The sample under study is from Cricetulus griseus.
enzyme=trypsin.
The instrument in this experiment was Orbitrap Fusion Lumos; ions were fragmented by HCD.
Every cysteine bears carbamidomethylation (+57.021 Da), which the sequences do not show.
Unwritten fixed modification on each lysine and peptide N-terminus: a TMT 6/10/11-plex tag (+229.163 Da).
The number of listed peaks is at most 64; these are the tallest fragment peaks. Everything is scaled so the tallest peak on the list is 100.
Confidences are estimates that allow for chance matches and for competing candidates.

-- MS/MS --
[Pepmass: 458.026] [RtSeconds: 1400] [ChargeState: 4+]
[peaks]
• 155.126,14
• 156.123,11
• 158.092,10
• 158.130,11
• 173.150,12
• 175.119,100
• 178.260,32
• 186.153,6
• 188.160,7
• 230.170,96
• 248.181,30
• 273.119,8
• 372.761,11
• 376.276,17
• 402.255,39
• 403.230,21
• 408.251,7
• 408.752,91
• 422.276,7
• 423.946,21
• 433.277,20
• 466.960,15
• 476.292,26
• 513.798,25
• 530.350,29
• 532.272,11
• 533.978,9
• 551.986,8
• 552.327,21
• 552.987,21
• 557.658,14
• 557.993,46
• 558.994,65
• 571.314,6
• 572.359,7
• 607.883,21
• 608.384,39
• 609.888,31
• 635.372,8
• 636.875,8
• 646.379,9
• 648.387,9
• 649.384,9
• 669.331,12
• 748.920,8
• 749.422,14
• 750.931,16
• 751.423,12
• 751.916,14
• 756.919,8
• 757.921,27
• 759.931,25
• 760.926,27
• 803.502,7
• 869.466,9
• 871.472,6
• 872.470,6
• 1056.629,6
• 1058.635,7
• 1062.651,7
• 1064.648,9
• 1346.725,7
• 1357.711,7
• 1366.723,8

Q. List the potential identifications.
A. TKDKHEIDR
Probability correct: 99%

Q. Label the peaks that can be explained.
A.
  158.092 y1-NH3
  175.119 y1
  230.170 cleaved tag
  273.119 y2-NH3
  402.255 b3++
  403.230 y3
  433.277 b5+++
  476.292 b6+++
  513.798 y6++
  532.272 y4
  552.327 b8+++
  571.314 y7++
  669.331 y5
  803.502 b3